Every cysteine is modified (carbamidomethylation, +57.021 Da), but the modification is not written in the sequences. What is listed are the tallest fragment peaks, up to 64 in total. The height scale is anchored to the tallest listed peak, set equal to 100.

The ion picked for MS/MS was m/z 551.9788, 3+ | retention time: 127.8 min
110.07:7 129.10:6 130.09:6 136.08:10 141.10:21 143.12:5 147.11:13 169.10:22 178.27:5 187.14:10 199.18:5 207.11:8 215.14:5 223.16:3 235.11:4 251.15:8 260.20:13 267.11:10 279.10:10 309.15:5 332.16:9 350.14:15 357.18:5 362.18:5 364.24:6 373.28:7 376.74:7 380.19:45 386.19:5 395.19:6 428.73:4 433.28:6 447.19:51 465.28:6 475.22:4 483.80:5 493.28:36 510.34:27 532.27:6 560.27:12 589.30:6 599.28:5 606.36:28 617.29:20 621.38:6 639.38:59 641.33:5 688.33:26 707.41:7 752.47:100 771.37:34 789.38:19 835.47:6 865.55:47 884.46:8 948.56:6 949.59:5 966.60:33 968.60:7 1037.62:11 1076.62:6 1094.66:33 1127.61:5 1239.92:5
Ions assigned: 147.11 = y1 +K; 260.20 = y2 +I; 373.28 = y3 +I; 187.14 = y3++; 510.34 = y4 +H; 639.38 = y5 +E; 752.47 = y6 +I; 376.74 = y6++; 865.55 = y7 +L; 433.28 = y7++; 966.60 = y8 +T; 483.80 = y8++; 1094.66 = y10 +GA; 169.10 = b2 +PA; 332.16 = b3 +Y; 447.19 = b4 +D; 560.27 = b5 +L; 617.29 = b6 +G; 688.33 = b7 +A; 789.38 = b8 +T; 641.33 = b12++; 129.10 = y1-H2O; 130.09 = y1-NH3; 621.38 = y5-H2O; 599.28 = b6-H2O; 771.37 = b8-H2O; 884.46 = b9-H2O; 141.10 = a2; 589.30 = a6; 207.11 = internal-AY-CO; 215.14 = internal-TL; 223.16 = internal-HI-CO; 235.11 = internal-AY; 251.15 = internal-HI; 267.11 = internal-EH; 279.10 = internal-YD; 350.14 = internal-AYD; 357.18 = internal-DLGA; 362.18 = internal-IEH-H2O; 364.24 = internal-HII; 380.19 = internal-IEH; 493.28 = internal-LIEH; 110.07 = H immonium; 136.08 = Y immonium
Plausible peptides:
1) PAYDLGATLIEHIIK, very high
Elemental formula: C77H124N18O22; Calculated mass: 1652.9138 Da; Precursor mass error: +0.5 ppm; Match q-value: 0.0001; Species: Staphylococcus aureus; Order not shown by the fragments: P1-A2

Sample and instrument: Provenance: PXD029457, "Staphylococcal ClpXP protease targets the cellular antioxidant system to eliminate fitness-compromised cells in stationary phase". organism=Staphylococcus aureus. Digest: trypsin. Mass spectrometer: Orbitrap Fusion Lumos.